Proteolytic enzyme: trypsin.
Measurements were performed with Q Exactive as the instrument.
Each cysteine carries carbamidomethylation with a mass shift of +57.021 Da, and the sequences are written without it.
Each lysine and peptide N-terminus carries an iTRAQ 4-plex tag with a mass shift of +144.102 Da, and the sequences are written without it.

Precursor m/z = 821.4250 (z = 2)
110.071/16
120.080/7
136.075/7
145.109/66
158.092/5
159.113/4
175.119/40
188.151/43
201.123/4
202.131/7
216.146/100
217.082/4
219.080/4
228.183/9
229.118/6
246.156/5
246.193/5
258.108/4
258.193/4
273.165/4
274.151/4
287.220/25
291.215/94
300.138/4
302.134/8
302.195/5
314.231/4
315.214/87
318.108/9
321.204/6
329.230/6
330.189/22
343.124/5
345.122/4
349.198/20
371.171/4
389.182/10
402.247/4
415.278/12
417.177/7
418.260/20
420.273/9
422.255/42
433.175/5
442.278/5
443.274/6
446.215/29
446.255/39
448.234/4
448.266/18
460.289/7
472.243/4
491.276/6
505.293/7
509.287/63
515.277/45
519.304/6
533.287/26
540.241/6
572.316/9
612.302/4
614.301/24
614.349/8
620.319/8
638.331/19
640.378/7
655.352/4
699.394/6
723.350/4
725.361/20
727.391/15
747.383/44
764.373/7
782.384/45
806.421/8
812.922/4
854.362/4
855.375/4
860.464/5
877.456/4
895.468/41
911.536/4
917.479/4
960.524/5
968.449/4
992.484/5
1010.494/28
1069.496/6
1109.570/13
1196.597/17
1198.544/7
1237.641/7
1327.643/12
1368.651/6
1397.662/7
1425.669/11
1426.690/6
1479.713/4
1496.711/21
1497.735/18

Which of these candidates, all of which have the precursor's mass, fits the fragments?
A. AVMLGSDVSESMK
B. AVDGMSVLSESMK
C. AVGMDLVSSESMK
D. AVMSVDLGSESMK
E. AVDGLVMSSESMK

Candidate D. A count of matched b and y ions gives 12 for A, 10 for B, 10 for C, 20 for D and 10 for E.

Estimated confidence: 99%
Annotation: {"291.22": "y1", "422.26": "y2", "509.29": "y3", "638.33": "y4", "725.36": "y5", "782.38": "y6", "895.47": "y7", "448.23": "y7++", "1010.49": "y8", "1109.57": "y9", "1196.60": "y10", "1327.64": "y11", "1426.69": "y12", "216.15": "b1", "315.21": "b2", "446.26": "b3", "533.29": "b4", "747.38": "b6", "860.46": "b7", "917.48": "b8", "491.28": "y3-H2O", "620.32": "y4-H2O", "764.37": "y6-H2O", "877.46": "y7-H2O", "992.48": "y8-H2O", "515.28": "b4-H2O", "614.35": "b5-H2O", "188.15": "a1", "287.22": "a2", "418.26": "a3", "505.29": "a4", "201.12": "internal DL-CO", "217.08": "internal SE", "219.08": "internal MS", "229.12": "internal DL", "302.13": "internal SVD", "433.18": "internal MSVD", "145.11": "intact tag"}